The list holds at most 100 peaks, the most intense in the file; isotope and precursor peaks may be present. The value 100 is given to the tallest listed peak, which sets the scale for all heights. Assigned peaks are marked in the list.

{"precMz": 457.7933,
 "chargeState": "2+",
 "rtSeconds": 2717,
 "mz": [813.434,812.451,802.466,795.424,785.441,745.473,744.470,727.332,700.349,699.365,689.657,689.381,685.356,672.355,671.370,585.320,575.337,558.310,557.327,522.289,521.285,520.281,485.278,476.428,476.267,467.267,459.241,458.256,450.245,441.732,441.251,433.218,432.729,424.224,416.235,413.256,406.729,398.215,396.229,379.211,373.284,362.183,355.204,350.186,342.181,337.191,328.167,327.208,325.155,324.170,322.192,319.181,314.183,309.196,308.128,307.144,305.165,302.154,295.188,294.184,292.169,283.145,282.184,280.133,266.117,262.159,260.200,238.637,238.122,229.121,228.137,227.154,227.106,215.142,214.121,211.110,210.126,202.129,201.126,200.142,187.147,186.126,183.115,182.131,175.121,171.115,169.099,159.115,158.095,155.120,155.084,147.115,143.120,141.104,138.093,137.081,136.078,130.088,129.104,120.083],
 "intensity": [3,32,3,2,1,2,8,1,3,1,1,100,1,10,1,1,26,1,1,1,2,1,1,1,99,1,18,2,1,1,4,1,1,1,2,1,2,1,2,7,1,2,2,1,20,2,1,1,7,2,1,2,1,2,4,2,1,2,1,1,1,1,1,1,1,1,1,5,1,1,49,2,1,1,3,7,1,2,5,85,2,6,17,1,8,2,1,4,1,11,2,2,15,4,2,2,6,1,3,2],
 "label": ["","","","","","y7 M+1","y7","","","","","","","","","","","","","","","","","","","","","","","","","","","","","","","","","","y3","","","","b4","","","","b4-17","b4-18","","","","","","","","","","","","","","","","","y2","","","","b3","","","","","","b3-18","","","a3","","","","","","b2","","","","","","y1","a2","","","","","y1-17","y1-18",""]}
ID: GIGNSILIK (high, 98%)
Mods: none; Molecular formula: C41H75N11O12; Theoretical neutral mass: 913.5597 Da; Bond coverage: 6 of 8; Taxon: Carnobacterium maltaromaticum; Measured neutral mass: 913.572 Da

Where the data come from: Sample details: material: bacterial cells; medium: meat simulation medium; time: exponential growth phase. Protease for the digest: trypsin. Run on Q Exactive HF-X, fragmented with HCD.